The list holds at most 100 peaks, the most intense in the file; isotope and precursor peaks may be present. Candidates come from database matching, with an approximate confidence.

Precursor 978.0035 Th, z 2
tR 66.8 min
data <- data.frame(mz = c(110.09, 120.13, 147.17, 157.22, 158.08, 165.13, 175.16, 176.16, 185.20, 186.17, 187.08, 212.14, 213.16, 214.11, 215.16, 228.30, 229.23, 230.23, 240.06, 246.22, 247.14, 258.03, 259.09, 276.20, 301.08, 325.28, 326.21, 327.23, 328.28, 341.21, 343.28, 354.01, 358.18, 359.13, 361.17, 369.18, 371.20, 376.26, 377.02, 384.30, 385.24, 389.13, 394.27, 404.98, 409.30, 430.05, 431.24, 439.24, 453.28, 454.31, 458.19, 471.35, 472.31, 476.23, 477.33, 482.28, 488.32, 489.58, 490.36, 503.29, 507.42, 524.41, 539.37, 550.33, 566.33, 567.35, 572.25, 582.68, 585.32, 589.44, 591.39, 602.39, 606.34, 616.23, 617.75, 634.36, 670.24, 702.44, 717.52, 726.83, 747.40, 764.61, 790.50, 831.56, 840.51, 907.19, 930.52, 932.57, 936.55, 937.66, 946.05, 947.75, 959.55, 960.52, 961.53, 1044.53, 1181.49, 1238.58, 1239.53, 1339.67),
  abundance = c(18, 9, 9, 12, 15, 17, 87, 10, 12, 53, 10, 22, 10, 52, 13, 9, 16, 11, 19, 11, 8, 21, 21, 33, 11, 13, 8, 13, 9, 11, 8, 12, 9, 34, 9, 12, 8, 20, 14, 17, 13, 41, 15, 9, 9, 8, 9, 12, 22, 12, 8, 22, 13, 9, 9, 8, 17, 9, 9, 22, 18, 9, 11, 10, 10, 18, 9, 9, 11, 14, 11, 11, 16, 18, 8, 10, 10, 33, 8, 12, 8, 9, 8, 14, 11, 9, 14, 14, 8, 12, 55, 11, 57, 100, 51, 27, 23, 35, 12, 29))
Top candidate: M[Oxidation]QLNITGHNVEITEALR 99%
Modifications: oxidation on M1; Calculated monoisotopic mass: 1953.9942 Da; Error: -0.9 ppm; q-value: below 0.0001; Measured neutral mass: 1953.992 Da; Order not shown by the fragments: M1-Q2, A15-L16
Peak annotations: {"175.16": "y1", "389.13": "b3", "1238.58": "y11", "359.13": "y3", "276.20": "b2", "702.44": "y6", "1339.67": "y12", "1044.53": "y9", "1181.49": "y10", "503.29": "b4", "258.03": "b2-H2O", "616.23": "b5", "110.09": "imm H", "488.32": "y4", "158.08": "y1-NH3", "930.52": "y8", "589.44": "y5", "831.56": "y7", "1239.53": "y11 M+1", "840.51": "y15^2+", "341.21": "y3-H2O", "591.39": "y10^2+", "572.25": "y5-NH3", "361.17": "a3", "120.13": "a1", "717.52": "b6", "371.20": "b3-H2O"}

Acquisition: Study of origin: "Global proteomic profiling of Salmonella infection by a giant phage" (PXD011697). Origin (species): Salmonella phage SPN3US. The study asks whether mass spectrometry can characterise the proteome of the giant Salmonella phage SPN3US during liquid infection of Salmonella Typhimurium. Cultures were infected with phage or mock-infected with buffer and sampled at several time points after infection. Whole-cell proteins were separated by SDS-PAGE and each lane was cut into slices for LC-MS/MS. Sample details: material: cells; medium: M9CA medium with glucose. Enzyme used for proteolysis: trypsin. Acquisition instrument: Orbitrap Fusion Lumos. The fragment scans are low resolution (about ±0.5 m/z).